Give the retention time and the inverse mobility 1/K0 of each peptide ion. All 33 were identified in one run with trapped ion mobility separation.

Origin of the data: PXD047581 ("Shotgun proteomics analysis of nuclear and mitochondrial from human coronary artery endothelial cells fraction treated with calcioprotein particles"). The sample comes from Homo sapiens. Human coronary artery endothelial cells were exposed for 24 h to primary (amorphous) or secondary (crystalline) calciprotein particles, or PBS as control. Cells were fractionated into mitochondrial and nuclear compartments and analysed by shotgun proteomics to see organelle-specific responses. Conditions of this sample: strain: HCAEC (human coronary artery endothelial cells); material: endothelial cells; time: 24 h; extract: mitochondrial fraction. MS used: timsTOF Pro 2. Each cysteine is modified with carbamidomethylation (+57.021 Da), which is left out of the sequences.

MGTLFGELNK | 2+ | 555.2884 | 30.1 min | 0.864
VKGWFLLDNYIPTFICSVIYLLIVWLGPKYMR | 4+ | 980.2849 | 54.9 min | 1.117
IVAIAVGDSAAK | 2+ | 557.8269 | 19.8 min | 0.872
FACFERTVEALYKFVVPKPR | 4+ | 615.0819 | 46.6 min | 0.896
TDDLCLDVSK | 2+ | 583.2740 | 20.5 min | 0.884
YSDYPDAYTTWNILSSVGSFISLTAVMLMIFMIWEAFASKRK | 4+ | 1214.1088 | 54.9 min | 1.257
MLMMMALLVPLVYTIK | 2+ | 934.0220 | 54.6 min | 1.245
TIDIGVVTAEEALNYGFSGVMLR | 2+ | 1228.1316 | 52.6 min | 1.303
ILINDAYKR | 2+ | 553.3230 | 13.5 min | 0.894
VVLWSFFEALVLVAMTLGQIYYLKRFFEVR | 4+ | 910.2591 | 54.8 min | 1.090
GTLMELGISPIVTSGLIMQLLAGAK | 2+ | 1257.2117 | 54.5 min | 1.370
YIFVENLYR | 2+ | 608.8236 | 35.5 min | 0.918
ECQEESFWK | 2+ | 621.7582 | 19.0 min | 0.903
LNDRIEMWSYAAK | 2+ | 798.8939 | 26.9 min | 1.073
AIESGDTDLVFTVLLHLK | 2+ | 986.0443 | 51.6 min | 1.282
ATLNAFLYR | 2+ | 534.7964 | 30.0 min | 0.863
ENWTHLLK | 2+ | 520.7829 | 21.3 min | 0.861
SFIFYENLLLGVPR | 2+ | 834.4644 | 51.5 min | 1.091
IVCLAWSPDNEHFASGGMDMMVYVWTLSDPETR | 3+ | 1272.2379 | 52.4 min | 1.165
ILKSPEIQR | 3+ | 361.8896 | 10.6 min | 0.735
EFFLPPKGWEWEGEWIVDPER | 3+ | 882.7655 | 50.7 min | 0.974
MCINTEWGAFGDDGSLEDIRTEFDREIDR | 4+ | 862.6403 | 47.2 min | 1.042
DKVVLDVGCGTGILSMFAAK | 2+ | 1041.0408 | 47.4 min | 1.189
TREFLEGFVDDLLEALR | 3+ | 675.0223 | 54.0 min | 0.842
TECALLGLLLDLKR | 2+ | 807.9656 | 49.3 min | 1.140
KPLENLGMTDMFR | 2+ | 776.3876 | 32.0 min | 1.007
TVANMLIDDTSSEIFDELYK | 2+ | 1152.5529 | 51.3 min | 1.256
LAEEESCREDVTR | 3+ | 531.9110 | 8.5 min | 0.774
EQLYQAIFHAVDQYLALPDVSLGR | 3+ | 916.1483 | 53.6 min | 0.988
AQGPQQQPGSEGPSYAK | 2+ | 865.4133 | 9.2 min | 1.025
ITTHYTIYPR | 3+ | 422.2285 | 15.6 min | 0.734
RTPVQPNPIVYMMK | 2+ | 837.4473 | 30.5 min | 1.075
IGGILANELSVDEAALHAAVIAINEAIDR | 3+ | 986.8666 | 54.5 min | 1.054